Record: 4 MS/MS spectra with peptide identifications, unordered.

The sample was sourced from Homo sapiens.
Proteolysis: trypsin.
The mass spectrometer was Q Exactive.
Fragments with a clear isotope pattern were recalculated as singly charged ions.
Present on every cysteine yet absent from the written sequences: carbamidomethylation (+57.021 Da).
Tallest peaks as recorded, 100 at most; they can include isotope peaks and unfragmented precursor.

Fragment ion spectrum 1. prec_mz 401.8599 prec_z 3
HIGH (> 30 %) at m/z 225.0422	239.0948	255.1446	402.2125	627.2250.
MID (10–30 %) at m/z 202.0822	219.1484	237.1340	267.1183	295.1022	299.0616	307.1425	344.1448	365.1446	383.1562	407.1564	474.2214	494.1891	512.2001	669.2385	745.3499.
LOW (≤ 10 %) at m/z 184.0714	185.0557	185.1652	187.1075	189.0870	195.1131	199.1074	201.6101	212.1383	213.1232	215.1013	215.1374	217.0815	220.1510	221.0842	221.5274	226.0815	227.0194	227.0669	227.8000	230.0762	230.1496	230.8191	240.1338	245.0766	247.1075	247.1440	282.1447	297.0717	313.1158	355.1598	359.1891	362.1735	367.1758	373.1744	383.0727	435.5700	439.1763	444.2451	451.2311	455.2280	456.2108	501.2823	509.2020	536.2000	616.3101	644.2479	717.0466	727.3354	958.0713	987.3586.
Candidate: NDTKEDVFVH - 99%
Molecular formula: C52H78N14O19; Precursor mass error: +0.9 ppm; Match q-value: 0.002
Identified fragments:
mz,ion
201.6101,y3²⁺
202.0822,a2
230.0762,b2
237.1340,y2-H2O
255.1446,y2
313.1158,b3-H2O
373.1744,y6²⁺
501.2823,y4
616.3101,y5
727.3354,y6-H2O
745.3499,y6

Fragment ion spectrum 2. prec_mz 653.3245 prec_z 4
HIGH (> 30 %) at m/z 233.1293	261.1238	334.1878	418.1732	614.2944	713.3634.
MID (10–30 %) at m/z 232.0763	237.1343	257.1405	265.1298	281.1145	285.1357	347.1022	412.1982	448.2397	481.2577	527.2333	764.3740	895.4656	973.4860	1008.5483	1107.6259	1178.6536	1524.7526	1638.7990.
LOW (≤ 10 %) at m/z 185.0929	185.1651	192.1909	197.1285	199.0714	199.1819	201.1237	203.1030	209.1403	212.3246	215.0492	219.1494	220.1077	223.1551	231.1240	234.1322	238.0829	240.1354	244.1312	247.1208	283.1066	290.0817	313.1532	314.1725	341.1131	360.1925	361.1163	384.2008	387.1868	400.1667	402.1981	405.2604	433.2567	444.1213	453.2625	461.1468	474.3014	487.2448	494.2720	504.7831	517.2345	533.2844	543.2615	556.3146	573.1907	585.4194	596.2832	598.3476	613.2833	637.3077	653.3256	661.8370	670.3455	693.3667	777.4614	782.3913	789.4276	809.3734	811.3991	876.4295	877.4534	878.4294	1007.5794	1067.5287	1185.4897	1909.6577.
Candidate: TTQANKHIIVACEGNPYVPVHFD - 99%
Molecular formula: C116H176N32O35S; Precursor mass error: -0.3 ppm; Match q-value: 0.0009
Identified fragments:
mz,ion
185.0929,b2-H2O
203.1030,b2
281.1145,y2
313.1532,b3-H2O
334.1878,internal-PVH
347.1022,internal-CEG
360.1925,internal-PYV
361.1163,internal-ACE
400.1667,y3-H2O
402.1981,b4
418.1732,y3
433.2567,internal-VPVH
461.1468,internal-CEGN
481.2577,internal-PVHF
487.2448,y8²⁺
556.3146,internal-PYVPV
596.2832,y5-H2O
614.2944,y5
653.3256,p⁴⁺
713.3634,y6
764.3740,b7-NH3
876.4295,y7
877.4534,b8-NH3
973.4860,y8

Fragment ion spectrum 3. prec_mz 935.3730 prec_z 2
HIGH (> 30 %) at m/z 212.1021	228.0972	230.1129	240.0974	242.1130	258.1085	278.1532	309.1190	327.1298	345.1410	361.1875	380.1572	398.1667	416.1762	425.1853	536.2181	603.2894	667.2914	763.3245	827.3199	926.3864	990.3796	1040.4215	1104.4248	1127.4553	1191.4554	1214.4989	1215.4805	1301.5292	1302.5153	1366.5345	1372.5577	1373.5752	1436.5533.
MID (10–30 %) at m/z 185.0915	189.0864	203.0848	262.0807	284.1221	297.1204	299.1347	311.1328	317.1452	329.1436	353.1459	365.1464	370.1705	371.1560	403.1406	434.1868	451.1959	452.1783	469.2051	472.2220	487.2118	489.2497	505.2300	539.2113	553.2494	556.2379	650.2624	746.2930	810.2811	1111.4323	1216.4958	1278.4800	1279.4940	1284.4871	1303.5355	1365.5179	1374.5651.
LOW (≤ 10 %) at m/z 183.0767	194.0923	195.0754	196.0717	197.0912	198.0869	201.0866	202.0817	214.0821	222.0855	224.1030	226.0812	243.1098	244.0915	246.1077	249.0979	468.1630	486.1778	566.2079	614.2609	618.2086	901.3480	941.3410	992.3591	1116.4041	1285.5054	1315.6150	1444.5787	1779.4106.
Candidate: SSTSAASSSNYCNQM(ox)MK - 90% or SSTSAASSSNYCNQMM(ox)K - 10%
Molecular formula: C71H116N22O31S3; Precursor mass error: -1.3 ppm; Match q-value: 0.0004
Identified fragments (best match):
mz,ion
212.1021,internal-SAA-H2O
228.0972,internal-ASS-H2O
230.1129,internal-SAA
246.1077,internal-ASS
258.1085,b3-H2O
278.1532,y2
317.1452,internal-SAAS
345.1410,b4-H2O
361.1875,y3-CH4SO
365.1464,internal-SNY
403.1406,internal-CNQ
416.1762,b5-H2O
425.1853,y3
434.1868,b5
452.1783,internal-SSNY
487.2118,b6-H2O
489.2497,y4-CH4SO
505.2300,b6
536.2181,y4-NH3
553.2494,y4
603.2894,y5-CH4SO
650.2624,y5-NH3
667.2914,y5
763.3245,y6-CH4SO
810.2811,y6-NH3
827.3199,y6
926.3864,y7-CH4SO
990.3796,y7
1040.4215,y8-CH4SO
1104.4248,y8
1127.4553,y9-CH4SO
1191.4554,y9
1278.4800,y10
1301.5292,y11-CH4SO
1365.5179,y11
1372.5577,y12-CH4SO
1436.5533,y12

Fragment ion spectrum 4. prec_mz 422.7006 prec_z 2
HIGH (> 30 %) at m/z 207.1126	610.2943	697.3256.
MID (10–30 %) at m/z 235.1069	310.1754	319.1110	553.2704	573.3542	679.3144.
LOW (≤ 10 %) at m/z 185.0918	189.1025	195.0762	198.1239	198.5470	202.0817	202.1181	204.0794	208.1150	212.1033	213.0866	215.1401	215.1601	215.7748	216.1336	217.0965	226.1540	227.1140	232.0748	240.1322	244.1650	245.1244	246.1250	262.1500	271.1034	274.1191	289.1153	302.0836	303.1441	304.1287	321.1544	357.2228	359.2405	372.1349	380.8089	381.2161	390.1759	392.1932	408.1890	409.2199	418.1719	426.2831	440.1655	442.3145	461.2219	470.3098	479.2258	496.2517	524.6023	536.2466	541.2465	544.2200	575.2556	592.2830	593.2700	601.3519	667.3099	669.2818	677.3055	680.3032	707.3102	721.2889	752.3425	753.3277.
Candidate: FSGGSFSR - 99%
Molecular formula: C37H53N11O12; Precursor mass error: -1.0 ppm; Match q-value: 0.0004
Identified fragments:
mz,ion
202.0817,internal-SGG
207.1126,a2
208.1150,a2 iso1
217.0965,b2-H2O
235.1069,b2
245.1244,y2-NH3
246.1250,y2-NH3 iso1
262.1500,y2
274.1191,b3-H2O
289.1153,internal-SGGS
392.1932,y3-NH3
409.2199,y3
418.1719,b5-H2O
479.2258,y4-NH3
496.2517,y4
536.2466,y5-NH3
553.2704,y5
592.2830,y6-H2O
593.2700,y6-NH3
610.2943,y6
679.3144,y7-H2O
680.3032,y7-NH3
697.3256,y7